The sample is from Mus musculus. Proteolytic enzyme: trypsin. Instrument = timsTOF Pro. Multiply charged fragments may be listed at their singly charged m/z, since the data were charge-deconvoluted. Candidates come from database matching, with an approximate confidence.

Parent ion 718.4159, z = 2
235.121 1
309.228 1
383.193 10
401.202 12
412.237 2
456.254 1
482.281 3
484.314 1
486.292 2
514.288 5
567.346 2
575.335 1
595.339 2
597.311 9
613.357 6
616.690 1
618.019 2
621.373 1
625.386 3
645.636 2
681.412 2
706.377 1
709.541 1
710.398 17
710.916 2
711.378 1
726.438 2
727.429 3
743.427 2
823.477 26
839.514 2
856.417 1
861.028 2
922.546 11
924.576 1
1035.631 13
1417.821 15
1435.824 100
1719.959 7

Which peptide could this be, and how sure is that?
EGK[hydroxyisobutyryl]LVLLDGIHR
Posterior probability: 90%

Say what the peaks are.
b(3)-H2O 383.193 | b(3) 401.202 | y(7)++ 412.237 | y(4) 482.281 | GK[hydroxyisobutyryl]LV internal 484.314 | a(4) 486.292 | b(4) 514.288 | b(5)-H2O 595.339 | y(5) 597.311 | b(5) 613.357 | y(10)++ 625.386 | y(6) 710.398 | b(6) 726.438 | y(7) 823.477 | b(7) 839.514 | y(8) 922.546 | y(9) 1035.631 | precursor 1435.824

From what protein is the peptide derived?
von Willebrand factor A domain-containing protein 8 (Vwa8, Q8CC88), residues 506 to 517.

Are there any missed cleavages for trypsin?
No missed sites.